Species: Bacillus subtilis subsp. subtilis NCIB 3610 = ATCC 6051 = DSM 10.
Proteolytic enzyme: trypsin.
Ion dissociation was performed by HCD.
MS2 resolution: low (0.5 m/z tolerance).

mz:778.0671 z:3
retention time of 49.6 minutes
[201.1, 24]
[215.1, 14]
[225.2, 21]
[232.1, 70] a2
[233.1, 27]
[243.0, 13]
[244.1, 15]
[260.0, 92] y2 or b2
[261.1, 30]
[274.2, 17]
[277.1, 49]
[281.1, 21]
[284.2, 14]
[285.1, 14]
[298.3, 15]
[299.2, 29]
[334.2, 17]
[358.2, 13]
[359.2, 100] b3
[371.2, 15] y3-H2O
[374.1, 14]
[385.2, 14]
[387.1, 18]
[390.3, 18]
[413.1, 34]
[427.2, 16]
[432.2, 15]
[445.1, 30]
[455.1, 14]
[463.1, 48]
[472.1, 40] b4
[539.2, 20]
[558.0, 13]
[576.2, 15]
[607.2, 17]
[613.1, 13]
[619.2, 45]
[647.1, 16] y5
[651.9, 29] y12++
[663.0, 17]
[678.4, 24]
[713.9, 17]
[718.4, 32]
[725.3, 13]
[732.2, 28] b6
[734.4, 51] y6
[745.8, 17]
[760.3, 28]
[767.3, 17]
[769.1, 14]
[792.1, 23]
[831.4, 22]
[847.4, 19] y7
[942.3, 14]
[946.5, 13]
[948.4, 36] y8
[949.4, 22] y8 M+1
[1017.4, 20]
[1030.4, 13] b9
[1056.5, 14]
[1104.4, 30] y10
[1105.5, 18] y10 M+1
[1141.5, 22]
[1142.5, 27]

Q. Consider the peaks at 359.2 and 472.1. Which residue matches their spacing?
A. The distance between the peaks is 112.9, which fits the residue mass of leucine or isoleucine (L/I), 113.1.

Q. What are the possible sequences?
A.
1. C(+57.02)VVLPYPSNPTGVTLSEEELK 99%

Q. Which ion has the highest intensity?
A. m/z 359.2 corresponds to b3, i.e. the first 3 residues (CVV), charge 1+.

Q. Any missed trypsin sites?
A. Zero missed sites.

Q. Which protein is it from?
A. Probable N-acetyl-LL-diaminopimelate aminotransferase (dapX, P16524), residues 164 to 184.

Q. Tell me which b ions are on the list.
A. b3, b4, b6 and b9.